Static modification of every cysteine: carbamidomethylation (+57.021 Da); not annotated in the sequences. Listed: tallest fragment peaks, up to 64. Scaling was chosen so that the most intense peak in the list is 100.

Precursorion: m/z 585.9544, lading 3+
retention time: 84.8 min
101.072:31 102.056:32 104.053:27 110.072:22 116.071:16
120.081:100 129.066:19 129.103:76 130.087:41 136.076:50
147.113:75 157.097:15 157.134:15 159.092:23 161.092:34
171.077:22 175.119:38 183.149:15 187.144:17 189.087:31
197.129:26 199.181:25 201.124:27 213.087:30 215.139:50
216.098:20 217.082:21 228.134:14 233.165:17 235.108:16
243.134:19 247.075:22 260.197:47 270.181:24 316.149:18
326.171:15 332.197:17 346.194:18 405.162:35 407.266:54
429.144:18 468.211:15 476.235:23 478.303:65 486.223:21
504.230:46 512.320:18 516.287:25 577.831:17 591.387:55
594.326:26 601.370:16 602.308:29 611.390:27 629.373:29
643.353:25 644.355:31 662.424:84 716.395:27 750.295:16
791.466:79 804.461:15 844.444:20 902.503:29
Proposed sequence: TSTDVMDSQEALAFLK
Confidence: firm, 99%
Next best: none
Mods: none
Error: +1.0 ppm
Matched intensity: 57%
Bond coverage: 11 of 15
From protein: Schlafen family member 5 (SLFN5, Q08AF3)
Order not fixed by the main ion series: T1-S2, T3-D4, M6-D7, S8-Q9
Labelled peaks: imm F 120.081, y6 662.424, y7 791.466, y1-H2O 129.103, y1 147.113, y4 478.303, y5 591.387, y3 407.266, y2 260.197, b5 504.230, y1-NH3 130.087, b4 405.162, a2 161.092, imm E 102.056, imm Q 101.072, b2 189.087, y8-NH3 902.503, imm M 104.053, a5 476.235, b2-H2O 171.077, int MD 247.075, int TD 217.082, b5-H2O 486.223, int SQ 216.098, int TDV 316.149, int LAF 332.197, b7 750.295

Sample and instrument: Organism(s): Homo sapiens. The digest was prepared with trypsin. The technique used to fragment the peptides was HCD.